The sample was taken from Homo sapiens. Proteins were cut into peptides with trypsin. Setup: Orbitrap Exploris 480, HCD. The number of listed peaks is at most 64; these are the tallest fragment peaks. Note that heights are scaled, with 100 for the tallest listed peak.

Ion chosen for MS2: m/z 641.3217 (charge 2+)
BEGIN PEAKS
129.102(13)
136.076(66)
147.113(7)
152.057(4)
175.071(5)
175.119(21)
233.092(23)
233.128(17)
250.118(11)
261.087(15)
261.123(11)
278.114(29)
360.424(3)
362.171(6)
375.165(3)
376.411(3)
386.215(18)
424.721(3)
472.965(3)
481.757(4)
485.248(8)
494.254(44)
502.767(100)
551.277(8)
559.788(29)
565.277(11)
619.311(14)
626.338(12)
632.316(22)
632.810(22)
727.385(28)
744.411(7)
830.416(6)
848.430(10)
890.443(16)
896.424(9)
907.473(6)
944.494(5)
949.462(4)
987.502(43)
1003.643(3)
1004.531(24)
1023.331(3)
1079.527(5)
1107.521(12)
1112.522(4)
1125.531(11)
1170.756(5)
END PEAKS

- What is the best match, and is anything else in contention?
    YNPYTTRPNR (99%)

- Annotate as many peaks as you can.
  y8²⁺ 502.767
Imm-Y 136.076
y8-NH3²⁺ 494.254
y8-NH3 987.502
b2 278.114
y9²⁺ 559.788
y6-NH3 727.385
y8 1004.531
p-NH3²⁺ 632.810
p-H2O²⁺ 632.316
y1 175.119
y3 386.215
internal PY-CO 233.128
y7-NH3 890.443
b2-NH3 261.087
y5-NH3 626.338
b9 1107.521
a2 250.118
internal PY 261.123
b7 896.424
y9-NH3²⁺ 551.277
y6 744.411
y7 907.473
internal PYT 362.171
a9 1079.527
b3 375.165

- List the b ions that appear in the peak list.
  b2, b3, b7 and b9.

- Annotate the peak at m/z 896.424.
  For m/z 896.424, the assignment is b7: the first 7 residues (YNPYTTR), charge 1+.